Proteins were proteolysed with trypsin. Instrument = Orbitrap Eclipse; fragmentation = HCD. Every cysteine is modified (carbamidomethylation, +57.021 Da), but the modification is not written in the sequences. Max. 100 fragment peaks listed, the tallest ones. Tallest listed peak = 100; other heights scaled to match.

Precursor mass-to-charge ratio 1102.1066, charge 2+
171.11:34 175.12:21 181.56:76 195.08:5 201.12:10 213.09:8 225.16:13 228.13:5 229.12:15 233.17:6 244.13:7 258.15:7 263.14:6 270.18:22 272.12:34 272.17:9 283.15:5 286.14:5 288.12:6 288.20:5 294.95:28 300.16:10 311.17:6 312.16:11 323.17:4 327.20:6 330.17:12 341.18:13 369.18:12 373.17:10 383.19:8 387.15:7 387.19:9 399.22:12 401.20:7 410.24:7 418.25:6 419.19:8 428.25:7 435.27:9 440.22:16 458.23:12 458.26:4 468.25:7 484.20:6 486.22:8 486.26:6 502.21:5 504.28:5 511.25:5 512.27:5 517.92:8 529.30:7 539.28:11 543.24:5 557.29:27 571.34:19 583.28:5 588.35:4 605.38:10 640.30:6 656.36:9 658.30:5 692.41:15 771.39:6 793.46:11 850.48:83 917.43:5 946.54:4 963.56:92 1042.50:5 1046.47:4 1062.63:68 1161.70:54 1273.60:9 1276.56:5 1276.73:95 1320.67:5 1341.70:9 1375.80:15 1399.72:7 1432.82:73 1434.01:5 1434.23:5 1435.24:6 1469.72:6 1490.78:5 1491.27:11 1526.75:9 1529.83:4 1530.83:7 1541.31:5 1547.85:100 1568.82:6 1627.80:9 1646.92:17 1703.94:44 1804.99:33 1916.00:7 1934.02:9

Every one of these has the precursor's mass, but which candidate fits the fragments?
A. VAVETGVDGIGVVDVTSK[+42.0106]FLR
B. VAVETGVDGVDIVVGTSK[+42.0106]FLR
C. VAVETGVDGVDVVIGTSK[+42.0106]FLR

C, which is VAVETGVDGVDVVIGTSK[+42.0106]FLR. Matches among the b and y ions: 20 for A, 24 for B and 26 for C.

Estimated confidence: secure
Explained peaks:
| m/z | ion |
|---|---|
| 171.11 | b2 |
| 175.12 | y1 |
| 201.12 | VE-CO internal |
| 229.12 | VE internal |
| 258.15 | SK[+42.0106] internal |
| 270.18 | b3 |
| 272.12 | GVD internal |
| 288.12 | ETG internal |
| 288.20 | y2 |
| 300.16 | AVE internal |
| 312.16 | VET-H2O internal |
| 330.17 | VET internal |
| 373.17 | TGVD internal |
| 387.15 | DGVD internal |
| 387.19 | VETG internal |
| 399.22 | b4 |
| 401.20 | AVET internal |
| 418.25 | y3-NH3 |
| 435.27 | y3 |
| 529.30 | a6 |
| 539.28 | b6-H2O |
| 557.29 | b6 |
| 588.35 | y4-NH3 |
| 605.38 | y4 |
| 656.36 | b7 |
| 692.41 | y5 |
| 771.39 | b8 |
| 793.46 | y6 |
| 850.48 | y7 |
| 946.54 | y8-NH3 |
| 963.56 | y8 |
| 1042.50 | b11 |
| 1062.63 | y9 |
| 1161.70 | y10 |
| 1276.73 | y11 |
| 1375.80 | y12 |
| 1432.82 | y13 |
| 1529.83 | y14-H2O |
| 1530.83 | y14-NH3 |
| 1547.85 | y14 |
| 1646.92 | y15 |
| 1703.94 | y16 |
| 1804.99 | y17 |
| 1916.00 | b19 |
| 1934.02 | y18 |